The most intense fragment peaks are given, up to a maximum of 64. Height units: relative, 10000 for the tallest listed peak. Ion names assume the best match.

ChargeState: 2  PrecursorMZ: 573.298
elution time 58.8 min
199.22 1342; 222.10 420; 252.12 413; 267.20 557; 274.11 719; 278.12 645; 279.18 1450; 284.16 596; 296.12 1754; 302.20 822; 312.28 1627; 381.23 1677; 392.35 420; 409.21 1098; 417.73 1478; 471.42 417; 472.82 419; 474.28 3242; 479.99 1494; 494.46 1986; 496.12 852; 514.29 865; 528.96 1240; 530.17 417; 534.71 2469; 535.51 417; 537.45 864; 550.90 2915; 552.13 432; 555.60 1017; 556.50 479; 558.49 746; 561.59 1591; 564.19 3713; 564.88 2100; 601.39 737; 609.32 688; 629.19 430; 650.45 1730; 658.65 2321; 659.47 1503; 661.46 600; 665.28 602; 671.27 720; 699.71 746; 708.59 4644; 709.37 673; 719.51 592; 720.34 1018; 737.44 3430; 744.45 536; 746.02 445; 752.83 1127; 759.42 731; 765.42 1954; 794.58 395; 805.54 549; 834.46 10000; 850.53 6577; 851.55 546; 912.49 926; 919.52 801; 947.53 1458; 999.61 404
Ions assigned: y7 = 850.53 | precursor-H2O 2+ = 564.19 | y6 = 737.44 | y8 2+ = 494.46 | b6 = 765.42 | b2 = 296.12 | b5 = 650.45 | y3 or a3 = 381.23 | b2-NH3 = 279.18 | b3 = 409.21 | b7 = 912.49 | b4 = 537.45 | y5 = 609.32 | b2-H2O = 278.12 | y6-H2O = 719.51 | y7 isotope = 851.55 | b8 = 999.61
Top hit: [+57.0215]-THIQLDFSK (prob. 0.65); else TH[+57.0215]IQLDFSK (prob. 0.15); else anything else (prob. 0.20)
The peaks do not settle the modification site.

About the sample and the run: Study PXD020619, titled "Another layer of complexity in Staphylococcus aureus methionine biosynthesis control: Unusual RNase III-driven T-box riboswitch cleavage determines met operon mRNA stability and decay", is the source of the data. Material from Staphylococcus aureus subsp. aureus str. Newman was analysed. Sample details: strain: Newman; material: cells; medium: chemically defined medium without methionine; treatment: methionine addition after methionine deprivation; dose: 10 mM methionine; time: 240 min after methionine addition; method: Orbitrap Elite, label-free. Peptides were generated by digestion with trypsin. The experiment used CID for fragmentation. Expect fragment mass errors of up to 0.5 m/z.